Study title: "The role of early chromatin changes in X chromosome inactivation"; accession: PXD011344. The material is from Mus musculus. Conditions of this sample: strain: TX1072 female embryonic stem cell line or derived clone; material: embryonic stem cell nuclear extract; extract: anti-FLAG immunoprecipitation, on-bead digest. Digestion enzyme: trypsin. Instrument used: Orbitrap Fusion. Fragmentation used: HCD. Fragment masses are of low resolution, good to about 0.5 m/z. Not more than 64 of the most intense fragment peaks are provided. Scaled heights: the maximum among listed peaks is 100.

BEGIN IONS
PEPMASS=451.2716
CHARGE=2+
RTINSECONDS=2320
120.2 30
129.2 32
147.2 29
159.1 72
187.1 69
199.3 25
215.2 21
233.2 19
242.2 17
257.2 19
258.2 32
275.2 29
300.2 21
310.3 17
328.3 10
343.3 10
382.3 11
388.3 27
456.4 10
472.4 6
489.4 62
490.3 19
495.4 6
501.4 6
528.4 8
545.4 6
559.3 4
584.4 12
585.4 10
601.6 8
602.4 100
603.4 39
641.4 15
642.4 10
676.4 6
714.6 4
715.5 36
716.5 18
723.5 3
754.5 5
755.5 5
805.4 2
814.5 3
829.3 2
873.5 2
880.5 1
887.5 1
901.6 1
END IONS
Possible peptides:
1. DAILTLQK (99%)
Chemical formula: C40H72N10O13
Error: +0.7 ppm
Protein: Abnormal spindle-like microcephaly-associated protein homolog (Aspm, Q8CJ27)
Protein positions: 1479-1486
Residues whose order the peaks leave open: D1-A2
Interpreted peaks:
mz,ion
129.2,y1-H2O+
147.2,y1+
159.1,a2+
187.1,b2+
257.2,y2-H2O+
258.2,y2-NH3+
275.2,y2+
300.2,b3+
388.3,y3+
472.4,y4-NH3+
489.4,y4+
490.3,y4+ iso1
584.4,y5-H2O+
602.4,y5+
603.4,y5+ iso1
715.5,y6+
716.5,y6+ iso1
755.5,b7+